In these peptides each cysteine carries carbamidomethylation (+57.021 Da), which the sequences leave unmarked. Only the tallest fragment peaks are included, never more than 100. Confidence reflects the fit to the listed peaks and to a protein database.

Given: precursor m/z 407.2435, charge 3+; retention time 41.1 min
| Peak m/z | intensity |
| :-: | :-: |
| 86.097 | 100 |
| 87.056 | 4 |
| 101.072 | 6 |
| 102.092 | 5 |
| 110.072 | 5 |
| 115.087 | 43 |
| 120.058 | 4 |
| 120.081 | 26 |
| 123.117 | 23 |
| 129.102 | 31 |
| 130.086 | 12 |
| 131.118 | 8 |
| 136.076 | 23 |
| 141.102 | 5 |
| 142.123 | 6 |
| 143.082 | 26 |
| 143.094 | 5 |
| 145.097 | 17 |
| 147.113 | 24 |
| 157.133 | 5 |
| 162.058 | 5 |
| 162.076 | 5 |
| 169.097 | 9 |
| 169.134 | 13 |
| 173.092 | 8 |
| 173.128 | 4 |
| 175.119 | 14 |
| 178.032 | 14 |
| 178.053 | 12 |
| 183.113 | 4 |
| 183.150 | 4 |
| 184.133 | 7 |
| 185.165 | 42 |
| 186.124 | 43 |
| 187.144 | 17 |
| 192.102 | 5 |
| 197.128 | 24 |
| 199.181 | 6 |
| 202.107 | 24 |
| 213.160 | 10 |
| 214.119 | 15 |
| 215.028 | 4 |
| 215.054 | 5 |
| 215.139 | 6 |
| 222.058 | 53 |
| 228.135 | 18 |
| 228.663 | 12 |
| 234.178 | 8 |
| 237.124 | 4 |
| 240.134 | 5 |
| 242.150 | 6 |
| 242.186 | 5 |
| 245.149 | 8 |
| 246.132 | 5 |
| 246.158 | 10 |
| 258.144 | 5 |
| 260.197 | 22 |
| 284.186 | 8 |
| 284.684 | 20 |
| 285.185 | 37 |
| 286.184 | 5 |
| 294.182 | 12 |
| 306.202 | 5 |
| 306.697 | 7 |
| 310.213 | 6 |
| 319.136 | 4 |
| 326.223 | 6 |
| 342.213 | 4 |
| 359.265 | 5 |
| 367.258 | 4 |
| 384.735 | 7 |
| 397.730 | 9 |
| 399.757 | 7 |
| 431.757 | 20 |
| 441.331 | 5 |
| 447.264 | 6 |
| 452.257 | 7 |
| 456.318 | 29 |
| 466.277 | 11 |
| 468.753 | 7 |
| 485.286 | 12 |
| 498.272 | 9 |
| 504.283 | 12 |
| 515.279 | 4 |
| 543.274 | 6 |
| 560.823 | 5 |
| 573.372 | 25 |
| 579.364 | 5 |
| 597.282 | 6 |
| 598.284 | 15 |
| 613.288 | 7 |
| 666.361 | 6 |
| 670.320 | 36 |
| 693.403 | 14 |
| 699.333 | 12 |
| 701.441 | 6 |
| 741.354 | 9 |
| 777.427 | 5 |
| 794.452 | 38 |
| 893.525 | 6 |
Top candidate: VLNVTNIYRK
Confidence: 99%
Competing matches: nothing close
Modified residues: none
Formula: C55H94N16O15
Calculated monoisotopic mass: 1218.7085 Da
Mass error: +0.2 ppm
Intensity explained: 27%
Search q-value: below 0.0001
Protein: SnoaL-like domain-containing protein (Esi_0048_0085, D7G2P0)
Protein's organism: Ectocarpus siliculosus
Measured neutral mass: 1218.709 Da
Order taken from the database: Y8-R9
Assigned peaks: {"immonium L/I": 86.097, "a2": 185.165, "y6": 794.452, "y1-18": 129.102, "y1": 147.113, "immonium Y": 136.076, "y5": 693.403, "y1-17": 130.086, "y8(2+)": 504.283, "y3": 466.277, "b2": 213.160, "y6(2+)": 397.730, "y7": 893.525, "y7(2+)": 447.264, "y4": 579.364, "y6-17": 777.427, "y9(2+)": 560.823, "immonium N": 87.056}

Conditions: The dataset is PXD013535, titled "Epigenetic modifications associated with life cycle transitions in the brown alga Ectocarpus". The specimen is from Ectocarpus siliculosus. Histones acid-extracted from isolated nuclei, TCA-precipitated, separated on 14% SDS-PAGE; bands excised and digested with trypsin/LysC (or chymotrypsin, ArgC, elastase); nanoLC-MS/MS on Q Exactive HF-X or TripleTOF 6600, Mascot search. The sample: strain: Ec32; material: histones from isolated nuclei; extract: acid-extracted histones, SDS-PAGE gel band, protease digest. The proteins had been digested by trypsin. Instrument and fragmentation method: Q Exactive HF-X, HCD.